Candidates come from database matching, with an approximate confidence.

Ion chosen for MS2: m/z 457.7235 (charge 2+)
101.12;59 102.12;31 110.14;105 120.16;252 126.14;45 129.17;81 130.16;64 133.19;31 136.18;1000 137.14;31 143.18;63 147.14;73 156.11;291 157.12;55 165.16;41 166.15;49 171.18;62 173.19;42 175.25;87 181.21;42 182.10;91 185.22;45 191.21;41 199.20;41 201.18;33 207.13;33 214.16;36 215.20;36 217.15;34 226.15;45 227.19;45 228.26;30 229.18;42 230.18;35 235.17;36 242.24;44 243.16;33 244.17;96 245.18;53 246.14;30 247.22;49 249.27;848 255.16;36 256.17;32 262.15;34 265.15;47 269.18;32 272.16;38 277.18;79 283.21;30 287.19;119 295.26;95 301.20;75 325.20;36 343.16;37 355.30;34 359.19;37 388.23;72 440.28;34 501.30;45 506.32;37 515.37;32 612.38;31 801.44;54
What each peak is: [(156.11, "y1"), (287.19, "y2"), (388.23, "y3"), (501.30, "y4"), (801.44, "y7"), (171.18, "b2"), (612.38, "y5-NH3"), (143.18, "a2"), (110.14, "Imm-H")]
Call: IGDQLTMH (90%)
Modifications: none | Molecular formula: C38H63N11O13S | Matched intensity: 16% | Backbone bonds with an ion: 6 of 7 | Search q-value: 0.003 | Species: Apis mellifera | Order not shown by the fragments: D3-Q4

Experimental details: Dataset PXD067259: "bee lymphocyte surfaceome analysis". The sample was taken from Apis mellifera. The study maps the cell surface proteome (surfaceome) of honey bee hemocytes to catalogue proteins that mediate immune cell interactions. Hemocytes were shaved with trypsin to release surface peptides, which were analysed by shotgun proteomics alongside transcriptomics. Conditions of this sample: material: hemocytes; extract: cell-surface tryptic shaving peptides. Proteins were subjected to digestion with trypsin. Spectra were acquired by HCD fragmentation; the instrument was Orbitrap Exploris 240. MS2 resolution: low (0.5 m/z tolerance).